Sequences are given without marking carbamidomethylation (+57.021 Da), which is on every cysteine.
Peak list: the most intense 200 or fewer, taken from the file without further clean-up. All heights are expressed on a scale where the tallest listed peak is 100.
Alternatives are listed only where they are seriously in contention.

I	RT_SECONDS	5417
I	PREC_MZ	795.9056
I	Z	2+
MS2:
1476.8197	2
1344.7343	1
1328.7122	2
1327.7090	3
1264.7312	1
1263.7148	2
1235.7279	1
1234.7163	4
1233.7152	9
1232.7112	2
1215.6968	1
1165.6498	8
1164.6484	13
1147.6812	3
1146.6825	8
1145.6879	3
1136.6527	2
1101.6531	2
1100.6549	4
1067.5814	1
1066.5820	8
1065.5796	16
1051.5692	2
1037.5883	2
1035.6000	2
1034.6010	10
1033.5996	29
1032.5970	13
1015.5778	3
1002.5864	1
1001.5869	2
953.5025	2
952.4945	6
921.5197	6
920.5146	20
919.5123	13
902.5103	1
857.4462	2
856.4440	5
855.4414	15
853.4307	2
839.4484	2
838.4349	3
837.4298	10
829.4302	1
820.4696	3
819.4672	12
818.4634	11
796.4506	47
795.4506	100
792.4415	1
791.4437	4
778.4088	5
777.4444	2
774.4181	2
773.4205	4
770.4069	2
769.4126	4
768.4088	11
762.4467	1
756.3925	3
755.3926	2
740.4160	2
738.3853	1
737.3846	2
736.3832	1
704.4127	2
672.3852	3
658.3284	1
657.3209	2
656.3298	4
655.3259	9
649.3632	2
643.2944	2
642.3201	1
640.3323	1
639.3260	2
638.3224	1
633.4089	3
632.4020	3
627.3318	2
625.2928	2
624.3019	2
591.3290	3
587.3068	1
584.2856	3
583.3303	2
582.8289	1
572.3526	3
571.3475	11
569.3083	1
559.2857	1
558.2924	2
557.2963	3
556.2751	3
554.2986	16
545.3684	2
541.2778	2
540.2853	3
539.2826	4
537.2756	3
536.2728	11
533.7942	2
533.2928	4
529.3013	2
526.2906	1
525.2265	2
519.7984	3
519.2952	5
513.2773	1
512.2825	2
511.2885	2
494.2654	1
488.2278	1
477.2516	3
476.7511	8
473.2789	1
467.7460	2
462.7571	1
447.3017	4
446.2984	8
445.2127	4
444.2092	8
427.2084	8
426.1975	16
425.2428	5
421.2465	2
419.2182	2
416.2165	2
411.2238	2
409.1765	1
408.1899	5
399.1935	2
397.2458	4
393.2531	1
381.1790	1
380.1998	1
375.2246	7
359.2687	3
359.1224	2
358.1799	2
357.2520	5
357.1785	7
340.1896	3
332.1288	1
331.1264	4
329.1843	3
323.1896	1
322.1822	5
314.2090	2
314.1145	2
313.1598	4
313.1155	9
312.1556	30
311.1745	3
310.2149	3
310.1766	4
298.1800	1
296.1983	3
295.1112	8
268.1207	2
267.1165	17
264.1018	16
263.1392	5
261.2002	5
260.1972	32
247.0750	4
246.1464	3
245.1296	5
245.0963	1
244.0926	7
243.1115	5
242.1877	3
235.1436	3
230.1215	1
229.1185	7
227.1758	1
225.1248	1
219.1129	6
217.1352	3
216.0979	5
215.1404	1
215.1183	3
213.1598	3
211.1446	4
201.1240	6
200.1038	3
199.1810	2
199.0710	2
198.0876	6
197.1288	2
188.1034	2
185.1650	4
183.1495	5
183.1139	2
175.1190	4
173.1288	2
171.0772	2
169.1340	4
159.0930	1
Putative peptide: IVSM[+15.9949]HALSPIVYMN
Match confidence: 0.85
Other candidates: IVSMH[+15.9949]ALSPIVYMN, probability 0.10
Mods: oxidation on M4
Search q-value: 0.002
Organism: Bombyx mori
Stretches of unproven order: I1-V2, S3-H5, M13-N14
Marked peaks under the best match: 264.10: y2, 213.16: b2, 584.29: b5, 655.33: b6, 768.41: b7, 855.44: b8, 952.49: b9, 476.75: b9^2, 1065.58: b10, 533.29: b10^2, 1164.65: b11, 582.83: b11^2, 1327.71: b12, 247.08: y2-NH3, 591.33: b6-CH4SO, 704.41: b7-CH4SO, 791.44: b8-CH4SO, 837.43: b8-H2O, 419.22: b8-H2O^2, 467.75: b9-H2O^2, 1001.59: b10-CH4SO, 1100.65: b11-CH4SO, 1263.71: b12-CH4SO, 185.17: a2, 627.33: a6, 740.42: a7, 1037.59: a10, 1136.65: a11, 477.25: b9^2+i, 533.79: b10^2+i, 583.33: b11^2+i, 656.33: b6+i, 769.41: b7+i, 792.44: b8-CH4SO+i, 838.43: b8-H2O+i, 856.44: b8+i, 857.45: b8+2i, 953.50: b9+i, 1002.59: b10-CH4SO+i, 1066.58: b10+i, 1067.58: b10+2i, 1101.65: b11-CH4SO+i, 1165.65: b11+i, 1328.71: b12+i

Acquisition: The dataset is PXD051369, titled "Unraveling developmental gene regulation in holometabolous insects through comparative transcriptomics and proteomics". Organism of origin: Bombyx mori. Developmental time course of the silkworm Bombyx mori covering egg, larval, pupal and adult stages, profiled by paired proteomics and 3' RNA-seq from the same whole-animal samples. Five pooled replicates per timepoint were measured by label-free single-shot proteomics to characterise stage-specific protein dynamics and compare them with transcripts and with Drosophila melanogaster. Experimental condition: material: whole animal; time: egg, freshly laid (white); stage: egg. The proteins underwent trypsin digestion. Peptides were fragmented with HCD and the spectra were recorded on Orbitrap Exploris 480.